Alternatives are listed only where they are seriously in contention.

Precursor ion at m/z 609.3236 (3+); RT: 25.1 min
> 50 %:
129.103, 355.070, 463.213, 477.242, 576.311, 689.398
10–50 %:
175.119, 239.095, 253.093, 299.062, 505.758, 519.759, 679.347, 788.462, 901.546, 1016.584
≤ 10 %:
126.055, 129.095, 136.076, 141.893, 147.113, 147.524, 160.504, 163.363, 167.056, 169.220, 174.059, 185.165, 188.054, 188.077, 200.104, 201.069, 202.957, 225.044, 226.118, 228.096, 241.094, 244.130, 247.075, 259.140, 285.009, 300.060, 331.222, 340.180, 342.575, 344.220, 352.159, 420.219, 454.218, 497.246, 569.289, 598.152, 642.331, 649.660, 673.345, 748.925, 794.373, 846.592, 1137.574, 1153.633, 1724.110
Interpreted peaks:
175.119 y1 +R
420.219 y4 +GST
477.242 y5 +G
576.311 y6 +V
689.398 y7 +L
788.462 y8 +V
901.546 y9 +I
1016.584 y10 +D
1153.633 y11 +H
247.075 b2 +MD
673.345 b6
463.213 b8^2 +HD
519.759 b9^2 +I
1137.574 b10 +V
569.289 b10^2
259.140 y2-NH3
200.104 int. AQ
244.130 int. DK
253.093 int. HD
352.159 int. VHD
Peptide: MDKAQVHDIVLVGGSTR
Confidence: secure
Alternative assignments: none in contention
PTMs: none; Elemental formula: C77H132N24O25S; Error: -1.4 ppm; Order not shown by the fragments: M1-D2, K3-V6, G14-T16

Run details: Sample: Salmo salar. Recorded for this sample: material: skin mucus; time: 7 weeks of feeding. Proteolysis was carried out with trypsin. Run on Q Exactive, fragmented with HCD.